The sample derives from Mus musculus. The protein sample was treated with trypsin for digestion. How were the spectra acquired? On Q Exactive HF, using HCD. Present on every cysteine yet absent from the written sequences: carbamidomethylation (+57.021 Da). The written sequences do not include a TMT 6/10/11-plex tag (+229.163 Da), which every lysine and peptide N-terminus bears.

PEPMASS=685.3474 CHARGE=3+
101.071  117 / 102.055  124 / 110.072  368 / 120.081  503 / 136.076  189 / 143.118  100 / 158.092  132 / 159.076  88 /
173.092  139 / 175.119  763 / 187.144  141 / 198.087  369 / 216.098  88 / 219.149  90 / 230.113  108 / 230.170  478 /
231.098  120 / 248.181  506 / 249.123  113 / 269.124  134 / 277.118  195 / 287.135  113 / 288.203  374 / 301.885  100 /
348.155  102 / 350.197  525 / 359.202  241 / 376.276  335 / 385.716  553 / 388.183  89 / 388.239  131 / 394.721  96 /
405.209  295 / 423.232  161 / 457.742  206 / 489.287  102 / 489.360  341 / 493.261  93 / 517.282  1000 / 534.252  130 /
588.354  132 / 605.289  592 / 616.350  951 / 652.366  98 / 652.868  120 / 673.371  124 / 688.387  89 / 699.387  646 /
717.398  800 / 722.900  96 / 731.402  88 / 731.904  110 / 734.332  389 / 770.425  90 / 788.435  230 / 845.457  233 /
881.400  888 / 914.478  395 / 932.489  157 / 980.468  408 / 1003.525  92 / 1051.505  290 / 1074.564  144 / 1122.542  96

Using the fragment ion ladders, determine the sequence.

Precursor (3+) at m/z 685.3474: neutral mass 2053.020 Da.

y series from the C-terminal end, starting value H2O + H+ (19.018):
y1 175.119: +156.101 = R
y3 405.209: +230.090 = perhaps E + T, or M + V (order unknown)
y4 534.252: +129.043 = E
y5 605.289: +71.037 = A
y6 734.332: +129.043 = E
y7 881.400: +147.068 = F
y8 980.468: +99.068 = V
y9 1051.505: +71.037 = A
y10 1122.542: +71.037 = A
How far from the last y ion to MH+? 931.49 = a gap, left open

Reading from the N-terminal end, the b series starts at a proton (1.007):
b2 388.239: +387.232 = perhaps A + S, or G + T, after taking off the terminal +229.16 (order unknown)
b3 517.282: +129.043 = E
b4 616.350: +99.068 = V
b5 717.398: +101.048 = T
b6 788.435: +71.037 = A
b7 845.457: +57.022 = G
b8 932.489: +87.032 = S
b9 1003.525: +71.036 = A
b10 1074.564: +71.039 = A

Reading, N- to C-terminus: [gap 387.232]EVTAGSAAVFEAE[gap 230.090]R (unresolved stretches are given as masses).

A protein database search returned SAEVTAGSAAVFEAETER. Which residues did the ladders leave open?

[TMT6plex]-SA accounts for the 387.232 gap (calc. 387.232).
TE accounts for the 230.090 gap (calc. 230.090).
Peptide mass: 2053.017 Da (calculated).

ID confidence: near certain
Fragment matches: 175.119 = y1+, 405.209 = y3+, 534.252 = y4+, 605.289 = y5+, 734.332 = y6+, 881.400 = y7+, 980.468 = y8+, 1051.505 = y9+, 1122.542 = y10+, 388.239 = b2+, 517.282 = b3+, 616.350 = b4+, 717.398 = b5+, 788.435 = b6+, 845.457 = b7+, 932.489 = b8+, 1003.525 = b9+, 1074.564 = b10+, 158.092 = y1-NH3+, 287.135 = y2-NH3+, 388.183 = y3-NH3+, 699.387 = b5-H2O+, 770.425 = b6-H2O+, 914.478 = b8-H2O+, 489.287 = a3+, 588.354 = a4+, 159.076 = internal SA, 173.092 = internal TA, 198.087 = internal AGS-H2O, 216.098 = internal AGS, 230.113 = internal TAG, 231.098 = internal ET, 249.123 = internal FE-CO, 277.118 = internal FE, 348.155 = internal FEA, 102.055 = imm E, 120.081 = imm F, 230.170 = tag ion